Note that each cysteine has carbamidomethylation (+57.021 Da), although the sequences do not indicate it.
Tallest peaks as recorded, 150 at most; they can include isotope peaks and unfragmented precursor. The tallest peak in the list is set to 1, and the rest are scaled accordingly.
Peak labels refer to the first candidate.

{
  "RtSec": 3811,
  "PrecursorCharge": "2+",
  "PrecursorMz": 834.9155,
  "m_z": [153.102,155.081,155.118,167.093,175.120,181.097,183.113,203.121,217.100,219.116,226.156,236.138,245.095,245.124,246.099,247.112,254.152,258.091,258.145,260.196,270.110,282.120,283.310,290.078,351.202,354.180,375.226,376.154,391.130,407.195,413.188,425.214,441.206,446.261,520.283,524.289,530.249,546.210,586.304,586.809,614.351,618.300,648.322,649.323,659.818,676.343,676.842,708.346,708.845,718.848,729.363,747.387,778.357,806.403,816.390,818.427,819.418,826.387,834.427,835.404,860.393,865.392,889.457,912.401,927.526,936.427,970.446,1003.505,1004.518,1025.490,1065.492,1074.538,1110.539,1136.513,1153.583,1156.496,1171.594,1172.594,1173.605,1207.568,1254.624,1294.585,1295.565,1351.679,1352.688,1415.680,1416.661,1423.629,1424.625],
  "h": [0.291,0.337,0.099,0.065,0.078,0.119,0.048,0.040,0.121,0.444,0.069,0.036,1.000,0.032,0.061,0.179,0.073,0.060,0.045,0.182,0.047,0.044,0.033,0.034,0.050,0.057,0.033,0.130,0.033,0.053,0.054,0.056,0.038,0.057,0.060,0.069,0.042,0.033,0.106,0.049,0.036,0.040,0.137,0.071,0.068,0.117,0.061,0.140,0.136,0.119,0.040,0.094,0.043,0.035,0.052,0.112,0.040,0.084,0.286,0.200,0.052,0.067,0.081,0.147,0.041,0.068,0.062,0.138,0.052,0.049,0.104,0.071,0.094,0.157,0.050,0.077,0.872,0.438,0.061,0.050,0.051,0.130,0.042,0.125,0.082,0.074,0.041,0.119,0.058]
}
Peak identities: 155.08 -> b2 | 226.16 -> a3 | 236.14 -> b3-H2O | 254.15 -> b3 | 258.15 -> internal AVS | 260.20 -> y2 | 351.20 -> b4 | 375.23 -> y3 | 413.19 -> internal PM[Oxidation]PA | 425.21 -> internal PANAA | 446.26 -> y4 | 586.30 -> y12^2 | 586.81 -> y12^2 M+1 | 648.32 -> y6 | 649.32 -> y6 M+1 | 659.82 -> y13^2 | 676.34 -> y14-CH4SO^2 | 676.84 -> y14-CH4SO^2 M+1 | 708.35 -> y14^2 | 708.85 -> y14^2 M+1 | 747.39 -> y7 | 806.40 -> y16^2 | 818.43 -> y8 | 889.46 -> y9 | 1003.51 -> y10 | 1074.54 -> y11 | 1153.58 -> y12-H2O | 1171.59 -> y12 | 1172.59 -> y12 M+1 | 1173.61 -> y12 M+2 | 1254.62 -> y13-CH4SO | 1351.68 -> y14-CH4SO | 1352.69 -> y14-CH4SO M+1 | 1415.68 -> y14
Best hit: GPVPM[Oxidation]PANAAVSDADLK (0.99)
Modifications: oxidation on M5; Elemental formula: C71H117N19O25S; Calculated monoisotopic mass: 1667.8189 Da; Precursor neutral mass: 1667.816 Da; Specificity: one end was not made by the enzyme

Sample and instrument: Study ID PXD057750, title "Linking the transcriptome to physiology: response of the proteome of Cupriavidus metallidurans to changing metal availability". The material is from Cupriavidus metallidurans CH34. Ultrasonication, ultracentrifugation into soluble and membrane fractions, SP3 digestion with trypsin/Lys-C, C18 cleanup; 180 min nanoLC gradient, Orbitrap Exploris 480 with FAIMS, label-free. The sample: medium: Tris-buffered mineral salt medium with sodium gluconate. Protein cleavage by trypsin. Mass spectrometer Orbitrap Exploris 480, fragmentation HCD.